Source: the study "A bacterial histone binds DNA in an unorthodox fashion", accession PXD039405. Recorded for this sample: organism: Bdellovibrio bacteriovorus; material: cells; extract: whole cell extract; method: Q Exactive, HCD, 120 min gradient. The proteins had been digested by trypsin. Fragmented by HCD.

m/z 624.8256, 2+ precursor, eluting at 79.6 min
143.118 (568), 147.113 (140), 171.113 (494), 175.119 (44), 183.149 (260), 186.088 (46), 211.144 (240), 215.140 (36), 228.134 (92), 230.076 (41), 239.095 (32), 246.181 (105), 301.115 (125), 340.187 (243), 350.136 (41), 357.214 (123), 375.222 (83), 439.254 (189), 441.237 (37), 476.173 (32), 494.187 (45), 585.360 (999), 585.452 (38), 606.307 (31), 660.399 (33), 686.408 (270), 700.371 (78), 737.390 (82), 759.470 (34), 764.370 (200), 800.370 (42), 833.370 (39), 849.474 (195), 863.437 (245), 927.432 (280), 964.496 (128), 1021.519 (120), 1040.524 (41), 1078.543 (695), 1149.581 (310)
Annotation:
m/z 147.113: y1
m/z 246.181: y2
m/z 375.222: y3
m/z 585.360: y5
m/z 686.408: y6
m/z 849.474: y7
m/z 964.496: y8
m/z 1021.519: y9
m/z 1078.543: y10
m/z 1149.581: y11
m/z 171.113: b2
m/z 228.134: b3
m/z 357.214: y3-H2O
m/z 143.118: a2
m/z 183.149: internal PL-CO
m/z 186.088: internal AGG
m/z 211.144: internal PL
m/z 230.076: internal GGD
m/z 301.115: internal AGGD
m/z 340.187: internal PLE
m/z 439.254: internal PLEV
m/z 441.237: internal TPLE
ID: VAGGDYTPLEVK, probability 99%
Modified residues: none | Precursor error: -2.5 ppm | Intensity explained: 80% | Cleavages seen: 10 of 11 | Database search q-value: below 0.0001 | Protein's organism: Bdellovibrio bacteriovorus | Stretches of unproven order: P8-L9